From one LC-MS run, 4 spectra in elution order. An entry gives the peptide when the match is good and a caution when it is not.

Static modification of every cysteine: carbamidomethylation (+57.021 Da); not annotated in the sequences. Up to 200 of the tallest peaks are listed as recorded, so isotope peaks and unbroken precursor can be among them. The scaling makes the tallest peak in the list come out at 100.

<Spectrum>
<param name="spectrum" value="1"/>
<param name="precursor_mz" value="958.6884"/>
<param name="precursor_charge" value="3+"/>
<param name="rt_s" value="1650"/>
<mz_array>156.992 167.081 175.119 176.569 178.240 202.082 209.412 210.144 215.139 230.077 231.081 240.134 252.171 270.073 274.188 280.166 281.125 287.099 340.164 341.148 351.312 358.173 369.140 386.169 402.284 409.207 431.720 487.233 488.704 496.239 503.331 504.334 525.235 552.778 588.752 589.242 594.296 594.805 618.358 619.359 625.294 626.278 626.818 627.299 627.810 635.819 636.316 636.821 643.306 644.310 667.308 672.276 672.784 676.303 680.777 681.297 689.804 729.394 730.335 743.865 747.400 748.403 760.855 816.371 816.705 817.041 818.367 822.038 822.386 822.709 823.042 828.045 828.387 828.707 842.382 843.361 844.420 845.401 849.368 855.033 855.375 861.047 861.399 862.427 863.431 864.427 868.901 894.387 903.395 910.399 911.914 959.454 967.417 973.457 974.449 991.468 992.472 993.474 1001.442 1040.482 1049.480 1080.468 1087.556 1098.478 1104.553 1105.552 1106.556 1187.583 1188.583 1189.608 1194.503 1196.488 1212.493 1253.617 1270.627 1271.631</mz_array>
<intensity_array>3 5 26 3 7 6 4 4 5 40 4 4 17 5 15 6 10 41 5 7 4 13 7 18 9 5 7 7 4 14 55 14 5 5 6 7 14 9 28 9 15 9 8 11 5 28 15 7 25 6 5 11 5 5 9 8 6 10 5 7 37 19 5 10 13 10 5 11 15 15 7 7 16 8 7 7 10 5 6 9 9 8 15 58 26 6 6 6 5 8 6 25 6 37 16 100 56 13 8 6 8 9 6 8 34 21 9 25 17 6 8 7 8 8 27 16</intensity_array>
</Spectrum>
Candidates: {"NDGVKESS[Phospho]ES[Phospho]T[Phospho]NTT[Phospho]IEDEDTKVR": "35%", "NDGVKESS[Phospho]ES[Phospho]TNT[Phospho]T[Phospho]IEDEDTKVR": "15%", "NDGVKESSES[Phospho]T[Phospho]NT[Phospho]T[Phospho]IEDEDTKVR": "15%", "NDGVKESS[Phospho]EST[Phospho]NT[Phospho]T[Phospho]IEDEDTKVR": "10%", "another sequence or form": "25%"}
Ions assigned, assuming the first:
175.12  y1
202.08  a2
230.08  b2
231.08  b2 M+1
252.17  y4 2+
270.07  b3-NH3
274.19  y2
287.10  b3
358.17  a4
369.14  b4-NH3
386.17  b4
402.28  y3
431.72  y7 2+
487.23  y8-H2O 2+
496.24  y8 2+
503.33  y4
504.33  y4 M+1
552.78  y9 2+
594.30  y10-H3PO4 2+
618.36  y5
619.36  y5 M+1
625.29  b6-H2O
626.28  b6-NH3
643.31  b6
644.31  b6 M+1
729.39  y6-H2O
730.34  b7
747.40  y6
748.40  y6 M+1
844.42  y7-H2O
845.40  y7-NH3
862.43  y7
863.43  y7 M+1
864.43  y7 M+2
973.46  y8-H2O
991.47  y8
992.47  y8 M+1
993.47  y8 M+2
1104.55  y9
1105.55  y9 M+1
1106.56  y9 M+2
1187.58  y10-H3PO4
1188.58  y10-H3PO4 M+1

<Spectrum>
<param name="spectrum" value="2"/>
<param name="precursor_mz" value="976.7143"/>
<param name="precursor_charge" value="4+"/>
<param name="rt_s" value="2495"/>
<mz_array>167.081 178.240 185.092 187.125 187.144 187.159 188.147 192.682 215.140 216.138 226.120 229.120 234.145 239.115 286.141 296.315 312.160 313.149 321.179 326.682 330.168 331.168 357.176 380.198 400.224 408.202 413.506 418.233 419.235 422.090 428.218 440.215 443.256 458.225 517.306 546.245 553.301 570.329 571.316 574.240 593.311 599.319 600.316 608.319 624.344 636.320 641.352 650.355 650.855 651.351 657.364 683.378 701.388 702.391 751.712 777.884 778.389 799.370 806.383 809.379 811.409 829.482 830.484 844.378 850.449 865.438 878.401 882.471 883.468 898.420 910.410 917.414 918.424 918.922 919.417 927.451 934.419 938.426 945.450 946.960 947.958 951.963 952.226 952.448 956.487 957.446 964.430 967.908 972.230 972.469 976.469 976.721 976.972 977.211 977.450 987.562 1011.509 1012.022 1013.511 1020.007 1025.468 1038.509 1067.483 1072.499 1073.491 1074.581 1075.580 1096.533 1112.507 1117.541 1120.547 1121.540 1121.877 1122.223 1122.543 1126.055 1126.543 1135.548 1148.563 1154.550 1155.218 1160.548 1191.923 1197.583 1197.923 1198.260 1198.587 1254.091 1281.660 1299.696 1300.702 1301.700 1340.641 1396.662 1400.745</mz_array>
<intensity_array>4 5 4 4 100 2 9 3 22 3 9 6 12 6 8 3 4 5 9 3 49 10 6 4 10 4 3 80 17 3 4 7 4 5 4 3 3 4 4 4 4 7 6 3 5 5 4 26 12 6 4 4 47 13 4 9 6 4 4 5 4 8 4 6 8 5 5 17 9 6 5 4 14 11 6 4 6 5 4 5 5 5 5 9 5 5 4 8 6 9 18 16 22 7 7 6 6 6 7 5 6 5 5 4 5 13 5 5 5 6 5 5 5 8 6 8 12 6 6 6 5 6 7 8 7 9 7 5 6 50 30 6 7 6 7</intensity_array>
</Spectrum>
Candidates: {"TIDLGAAAHYTGDKAS[Phospho]PDQNASTHTPQSSAKPSVPSSK as its M+1 isotope": "90%", "TIDLGAAAHYT[Phospho]GDKASPDQNASTHTPQSSAKPSVPSSK as its M+1 isotope": "10%"}
Stretches of unproven order: T1-I2, G5-A6, A7-H9, T11-S16, P17-D18, Q19-H24, P26-Q27, S29-A30, P32-S33, S37-K38
Ions assigned, assuming the first:
167.08  int(PS-H2O)
185.09  int(PS)
187.14  a2
188.15  a2 M+1
215.14  b2
216.14  y2-H2O
226.12  int(PQ)
229.12  int(ID)
234.15  y2
239.12  int(TH)
286.14  int(DLG)
312.16  b3-H2O
321.18  y3
330.17  b3
331.17  b3 M+1
357.18  int(DLGA)
400.22  y4-H2O
418.23  y4
419.24  y4 M+1
443.26  b4
517.31  y5
553.30  b6-H2O
571.32  b6
593.31  y12-NH3 2+
599.32  int(PQSSAK)
624.34  b7-H2O
641.35  y13-H2O 2+
650.36  y13 2+
650.86  y13 2+ M+1
651.35  y13 2+ M+2
683.38  y7-H2O
701.39  y7
702.39  y7 M+1
777.88  b16-H3PO4 2+
778.39  b16-H3PO4 2+ M+1
811.41  y16-NH3 2+
829.48  y8
830.48  y8 M+1
850.45  b9
947.96  b19-H3PO4 2+
951.96  parent-H3PO4 4+
976.47  parent 4+
976.72  parent 4+ M+1
976.97  parent 4+ M+2
987.56  y10
1011.51  y20-NH3 2+
1013.51  b10
1020.01  y20 2+
1025.47  b30 3+
1074.58  y11
1075.58  y11 M+1
1096.53  b11-H2O
1117.54  y22-NH3 2+
1126.06  y22 2+
1160.55  y23-H3PO4 2+
1299.70  y13
1300.70  y13 M+1
1301.70  y13 M+2
1396.66  y28-H3PO4 2+
1400.75  y14

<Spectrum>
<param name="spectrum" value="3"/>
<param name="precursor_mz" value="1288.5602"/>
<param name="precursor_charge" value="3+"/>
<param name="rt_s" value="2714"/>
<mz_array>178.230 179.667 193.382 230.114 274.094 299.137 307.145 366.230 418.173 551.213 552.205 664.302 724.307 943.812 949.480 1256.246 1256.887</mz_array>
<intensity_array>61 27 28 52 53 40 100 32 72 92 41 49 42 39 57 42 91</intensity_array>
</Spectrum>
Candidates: {"TQS[Phospho]IYDDKNHRESNSNQCVYAAHNSVVIDECK as its M+2 isotope": "15%", "TQS[Phospho]IYDDKNHRESNSNQCVYAAHN[Deamidated]SVVIDECK as its M+1 isotope": "5%", "TQSIYDDKNHRESNS[Phospho]NQCVYAAHNSVVIDECK as its M+2 isotope": "5%", "TQSIYDDKNHRES[Phospho]NSNQCVYAAHNSVVIDECK as its M+2 isotope": "5%", "another sequence or form": "70%"}
Ions assigned, assuming the first:
230.11  b2
299.14  b3-H3PO4
307.15  y2
418.17  y3-H2O
551.21  y4
664.30  y5
949.48  y8

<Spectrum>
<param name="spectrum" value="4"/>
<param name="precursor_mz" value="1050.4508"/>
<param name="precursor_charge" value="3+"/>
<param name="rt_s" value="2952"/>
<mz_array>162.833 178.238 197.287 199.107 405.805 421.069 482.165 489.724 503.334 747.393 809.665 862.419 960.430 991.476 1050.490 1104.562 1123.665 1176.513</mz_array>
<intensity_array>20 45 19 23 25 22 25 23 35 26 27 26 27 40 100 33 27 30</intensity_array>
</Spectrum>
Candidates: no confident match

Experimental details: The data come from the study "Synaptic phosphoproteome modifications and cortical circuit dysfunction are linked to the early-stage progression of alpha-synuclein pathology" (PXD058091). The analysed material came from Mus musculus. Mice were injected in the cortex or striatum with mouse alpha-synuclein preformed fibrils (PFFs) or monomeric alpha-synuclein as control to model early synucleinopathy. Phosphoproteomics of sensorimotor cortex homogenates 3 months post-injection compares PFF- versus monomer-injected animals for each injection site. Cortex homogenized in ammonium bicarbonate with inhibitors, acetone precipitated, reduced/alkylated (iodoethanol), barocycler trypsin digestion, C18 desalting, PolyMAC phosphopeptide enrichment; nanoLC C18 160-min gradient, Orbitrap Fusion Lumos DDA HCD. Sample details: strain: C57; material: sensorimotor cortex homogenate; treatment: monomeric alpha-synuclein (control); time: 3 months post-injection; extract: phosphopeptide enrichment (PolyMAC). Enzyme used for proteolysis: trypsin. The instrument in this experiment was Orbitrap Fusion Lumos; ions were fragmented by HCD.